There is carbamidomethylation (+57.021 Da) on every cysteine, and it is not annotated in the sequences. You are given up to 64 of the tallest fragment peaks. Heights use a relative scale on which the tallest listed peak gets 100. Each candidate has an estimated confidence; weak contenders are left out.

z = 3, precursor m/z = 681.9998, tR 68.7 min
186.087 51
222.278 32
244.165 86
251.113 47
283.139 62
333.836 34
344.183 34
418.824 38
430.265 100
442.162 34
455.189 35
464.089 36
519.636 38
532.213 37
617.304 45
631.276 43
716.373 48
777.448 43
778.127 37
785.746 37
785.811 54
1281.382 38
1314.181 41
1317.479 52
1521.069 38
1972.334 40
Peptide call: IVCEELGSPANSAVNCVPK (prob. 60%)
Neutral mass: 2042.978 Da
Labelled peaks:
y2 244.165
y5 617.304
b5 631.276
y6 716.373

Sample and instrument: Species of origin: Sparus aurata. Recorded for this sample: material: skin mucus; treatment: hypoxia. Digestion enzyme: trypsin. The instrument in this experiment was Q Exactive.